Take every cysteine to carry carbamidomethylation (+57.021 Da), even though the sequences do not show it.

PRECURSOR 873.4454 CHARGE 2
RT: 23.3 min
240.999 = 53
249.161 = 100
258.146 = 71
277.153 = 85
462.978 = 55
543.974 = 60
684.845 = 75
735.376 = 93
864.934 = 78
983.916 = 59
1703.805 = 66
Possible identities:
1. YLTGTDEHGQKIQQK (toss-up)
Annotated peaks:
m/z 684.845: y12^2
m/z 735.376: y13^2 +T
m/z 277.153: b2 +YL
m/z 258.146: y2-17
m/z 249.161: a2
m/z 864.934: parent-17^2

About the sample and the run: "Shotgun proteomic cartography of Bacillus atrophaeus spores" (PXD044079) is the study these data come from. Organism: Bacillus atrophaeus ATCC 9372. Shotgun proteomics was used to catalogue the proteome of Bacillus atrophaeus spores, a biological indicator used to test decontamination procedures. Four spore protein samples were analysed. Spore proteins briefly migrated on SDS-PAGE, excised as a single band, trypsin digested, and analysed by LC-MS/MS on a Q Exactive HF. Conditions of this sample: strain: ATCC 9372; material: spores; extract: SDS-PAGE single band, trypsin digest. Digestion protease: trypsin. Instrument of acquisition: Q Exactive HF.